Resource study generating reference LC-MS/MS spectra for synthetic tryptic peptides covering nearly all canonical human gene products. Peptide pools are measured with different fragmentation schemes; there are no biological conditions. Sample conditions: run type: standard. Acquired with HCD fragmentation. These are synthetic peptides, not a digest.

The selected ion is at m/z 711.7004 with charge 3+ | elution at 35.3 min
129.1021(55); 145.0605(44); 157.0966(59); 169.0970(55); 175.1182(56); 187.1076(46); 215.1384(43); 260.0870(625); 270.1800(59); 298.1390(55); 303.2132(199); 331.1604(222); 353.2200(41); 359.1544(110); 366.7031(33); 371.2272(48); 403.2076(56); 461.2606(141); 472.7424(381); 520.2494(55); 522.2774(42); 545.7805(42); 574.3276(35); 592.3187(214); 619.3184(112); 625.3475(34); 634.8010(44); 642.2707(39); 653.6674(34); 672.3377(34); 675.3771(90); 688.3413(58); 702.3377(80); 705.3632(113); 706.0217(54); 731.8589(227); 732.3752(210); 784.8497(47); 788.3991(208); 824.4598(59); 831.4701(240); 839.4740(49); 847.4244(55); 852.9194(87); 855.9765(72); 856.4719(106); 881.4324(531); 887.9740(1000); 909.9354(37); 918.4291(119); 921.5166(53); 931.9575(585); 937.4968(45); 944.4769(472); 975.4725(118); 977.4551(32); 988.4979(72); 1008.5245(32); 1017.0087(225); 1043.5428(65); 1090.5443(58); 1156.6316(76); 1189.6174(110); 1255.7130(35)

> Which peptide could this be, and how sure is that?
SGDVPGVEHVLVPGDTGVDKR
How sure: 0.99

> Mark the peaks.
y17^2+ at 887.9740, b3 at 260.0870, y9 at 944.4769, y9^2+ at 472.7424, a4 at 331.1604, y2 at 303.2132, int PGVEHV at 619.3184, b4 at 359.1544, b12 at 1189.6174, y6 at 675.3771, y11 at 1156.6316, y10 at 1043.5428, int GV at 157.0966, b11 at 1090.5443, y1 at 175.1182, int PGVEH at 520.2494, int GV-CO at 129.1021, y8 at 847.4244, precursor-NH3^3+ at 706.0217, y18^2+ at 937.4968, b2 at 145.0605, y10^2+ at 522.2774, b11^2+ at 545.7805, int VPGV at 353.2200, y5 at 574.3276, b10 at 977.4551

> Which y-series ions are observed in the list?
y1, y2, y5, y6, y8, y9, y10, y11, y17 and y18.

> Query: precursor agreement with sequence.
From the calculated m/z, 711.7027, an error of -3.2 ppm follows.